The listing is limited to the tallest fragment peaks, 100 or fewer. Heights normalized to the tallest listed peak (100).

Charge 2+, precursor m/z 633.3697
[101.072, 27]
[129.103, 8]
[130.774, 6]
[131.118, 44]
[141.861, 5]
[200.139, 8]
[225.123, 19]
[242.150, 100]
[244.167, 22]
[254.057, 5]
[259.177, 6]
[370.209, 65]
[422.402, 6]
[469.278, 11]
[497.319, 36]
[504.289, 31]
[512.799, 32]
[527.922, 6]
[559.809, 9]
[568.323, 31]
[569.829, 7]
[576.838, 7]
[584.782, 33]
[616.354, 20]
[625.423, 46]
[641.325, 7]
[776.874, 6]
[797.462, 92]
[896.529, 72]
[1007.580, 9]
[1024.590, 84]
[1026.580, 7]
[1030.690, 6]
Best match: LQQVGDKPRPK, 99%
Modified residues: none
Molecular formula: C55H96N18O16
Monoisotopic mass: 1264.7252 Da
Cleavages seen: 6 of 10
Observed mass: 1264.725 Da
Ions assigned: 242.150 [b(2)]; 797.462 [y(7)]; 1024.590 [y(9)]; 896.529 [y(8)]; 370.209 [b(3)]; 497.319 [y(4)]; 512.799 [y(9)²⁺]; 504.289 [y(9)-NH3²⁺]; 101.072 [Q immonium]; 244.167 [y(2)]; 225.123 [b(2)-NH3]; 469.278 [b(4)]; 129.103 [y(1)-H2O]; 641.325 [b(6)]

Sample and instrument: Enzyme: trypsin. Acquisition instrument: Q Exactive.